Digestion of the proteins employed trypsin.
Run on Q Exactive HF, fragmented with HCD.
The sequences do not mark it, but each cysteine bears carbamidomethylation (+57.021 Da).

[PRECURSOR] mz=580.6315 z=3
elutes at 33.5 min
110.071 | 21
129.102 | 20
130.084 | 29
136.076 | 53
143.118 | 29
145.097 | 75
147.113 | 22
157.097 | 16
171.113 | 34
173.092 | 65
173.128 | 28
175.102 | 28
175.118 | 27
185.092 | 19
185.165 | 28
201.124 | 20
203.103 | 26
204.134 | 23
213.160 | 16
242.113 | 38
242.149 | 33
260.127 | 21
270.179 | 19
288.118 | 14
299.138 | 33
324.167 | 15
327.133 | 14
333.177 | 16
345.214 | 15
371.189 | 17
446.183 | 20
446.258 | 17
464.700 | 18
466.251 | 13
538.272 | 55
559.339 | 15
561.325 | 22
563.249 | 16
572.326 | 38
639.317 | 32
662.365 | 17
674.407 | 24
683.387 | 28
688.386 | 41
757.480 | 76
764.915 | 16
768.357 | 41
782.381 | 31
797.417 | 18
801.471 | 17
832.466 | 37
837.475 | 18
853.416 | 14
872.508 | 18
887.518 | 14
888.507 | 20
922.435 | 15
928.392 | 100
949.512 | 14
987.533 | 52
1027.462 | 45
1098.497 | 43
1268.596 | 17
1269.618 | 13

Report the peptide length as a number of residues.
Its length is 16 residues.

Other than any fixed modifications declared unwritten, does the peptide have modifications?
No reportable modification.

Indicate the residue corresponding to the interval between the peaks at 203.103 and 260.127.
For a gap of 57.024, the match is glycine (G), with residue mass 57.021.

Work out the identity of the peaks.
immonium H	110.071
y(1)	175.118
b(2)-H2O	185.092
b(2)	203.103
b(3)-H2O	242.113
int. GLA	242.149
b(3)	260.127
int. GLV	270.179
y(7)++	464.700
y(4)	538.272
y(5)	639.317
y(6)	768.357
y(7)	928.392
y(8)	1027.462
y(9)	1098.497
y(11)	1268.596

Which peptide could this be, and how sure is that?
{"TTGLVGLAVCETPHER": 0.99}
Likely co-fragmented peptide: VSHVSTGGGASLELLEGK (3+), giving y(1) 147.113, y(2) 204.134, b(3) 324.167, y(3) 333.177, y(4) 446.258, y(5) 559.339, y(6) 688.386, b(9) 782.381, y(7) 801.471, b(10) 853.416, y(8) 888.507